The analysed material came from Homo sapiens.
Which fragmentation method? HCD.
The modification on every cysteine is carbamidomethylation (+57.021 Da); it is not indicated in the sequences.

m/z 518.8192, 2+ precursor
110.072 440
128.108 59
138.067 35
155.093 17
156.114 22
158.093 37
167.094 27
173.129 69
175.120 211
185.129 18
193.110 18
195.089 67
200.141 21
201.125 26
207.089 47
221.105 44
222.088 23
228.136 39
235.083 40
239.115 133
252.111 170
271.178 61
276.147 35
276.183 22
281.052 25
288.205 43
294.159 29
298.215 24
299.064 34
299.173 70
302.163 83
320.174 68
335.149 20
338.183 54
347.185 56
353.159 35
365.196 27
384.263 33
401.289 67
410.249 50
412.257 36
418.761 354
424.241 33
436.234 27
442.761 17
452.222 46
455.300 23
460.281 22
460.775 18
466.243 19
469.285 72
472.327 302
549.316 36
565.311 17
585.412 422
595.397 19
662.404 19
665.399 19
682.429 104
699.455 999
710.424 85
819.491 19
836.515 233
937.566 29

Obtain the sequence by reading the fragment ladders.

The precursor's neutral mass is 1035.624 Da, given m/z 518.8192 and charge 2+.

Stepping through the y ions from the C-terminus, beginning from water plus a proton (19.018):
y1 175.120: +156.102 = R
y2 288.205: +113.085 = L/I
y3 401.289: +113.084 = L/I
y4 472.327: +71.038 = A
y5 585.412: +113.085 = L/I
y6 699.455: +114.043 = N
y7 836.515: +137.060 = H
y8 937.566: +101.051 = T
MH+ minus the last y ion: 99.07 = V

b fragments, read from the N-terminus, starting with one proton (1.007):
b2 201.125: +200.118 = tentatively L/I + S, or T + V, order unknown
b3 338.183: +137.058 = H
b5 565.311: +227.128 = tentatively A + R, or L/I + N, or Q + V, order unknown

Spectrum assigned to VTHNIALLR (calc. 1035.619 Da). The mass differences alone cannot distinguish L from I.

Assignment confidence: 99%
Explained peaks: 110.07: imm(H), 158.09: y_1-NH3, 173.13: a_2, 175.12: y_1, 185.13: internal IA, 200.14: internal NI-CO, 201.13: b_2, 221.11: internal TH-H2O, 228.14: internal NI, 239.12: internal TH, 252.11: internal HN, 271.18: y_2-NH3, 288.21: y_2, 298.22: internal IAL, 299.17: internal NIA, 320.17: b_3-H2O, 335.15: internal THN-H2O, 338.18: b_3, 353.16: internal THN, 365.20: internal HNI, 384.26: y_3-NH3, 401.29: y_3, 410.25: y_7-NH3++, 412.26: internal NIAL, 418.76: y_7++, 436.23: internal HNIA, 455.30: y_4-NH3, 460.28: y_8-H2O++, 460.78: y_8-NH3++, 466.24: internal THNI, 469.29: y_8++, 472.33: y_4, 565.31: b_5, 585.41: y_5, 682.43: y_6-NH3, 699.46: y_6, 819.49: y_7-NH3, 836.52: y_7, 937.57: y_8